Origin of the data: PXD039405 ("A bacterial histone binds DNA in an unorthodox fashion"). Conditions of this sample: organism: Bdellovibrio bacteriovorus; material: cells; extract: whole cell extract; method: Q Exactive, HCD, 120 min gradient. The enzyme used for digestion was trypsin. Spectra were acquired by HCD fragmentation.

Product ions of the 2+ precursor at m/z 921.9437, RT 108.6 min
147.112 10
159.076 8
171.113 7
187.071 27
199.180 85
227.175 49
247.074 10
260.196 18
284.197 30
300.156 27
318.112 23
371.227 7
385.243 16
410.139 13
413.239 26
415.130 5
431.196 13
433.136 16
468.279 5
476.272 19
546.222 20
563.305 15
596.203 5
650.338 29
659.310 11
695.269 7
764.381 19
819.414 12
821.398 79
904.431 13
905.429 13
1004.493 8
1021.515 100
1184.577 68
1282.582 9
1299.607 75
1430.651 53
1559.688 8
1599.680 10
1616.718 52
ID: LLGEMDYVTGNSSSELK
Posterior probability: 0.99
Also possible: none
Precursor error: +0.6 ppm | Share of listed intensity explained: 94% | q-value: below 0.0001 | Protein match: DUF3299 domain-containing protein (Bd1108, Q6MNX1) | Protein positions: 28-44 | Taxon: Bdellovibrio bacteriovorus | Residues whose order the peaks leave open: V8-T9, S14-E15
Peak identities: 147.112 -> y1, 159.076 -> int(TG), 171.113 -> int(LG), 187.071 -> int(GE), 199.180 -> a2, 227.175 -> b2, 247.074 -> int(MD), 260.196 -> y2, 284.197 -> b3, 300.156 -> int(LGE), 318.112 -> int(GEM), 371.227 -> y3-H2O, 385.243 -> a4, 410.139 -> int(MDY), 413.239 -> b4, 431.196 -> int(LGEM), 433.136 -> int(GEMD), 476.272 -> y4, 563.305 -> y5, 650.338 -> y6, 659.310 -> b6, 764.381 -> y7, 821.398 -> y8, 904.431 -> y9-H2O, 905.429 -> y9-NH3, 1021.515 -> y10, 1184.577 -> y11, 1282.582 -> y12-NH3, 1299.607 -> y12, 1430.651 -> y13, 1559.688 -> y14, 1599.680 -> y15-NH3, 1616.718 -> y15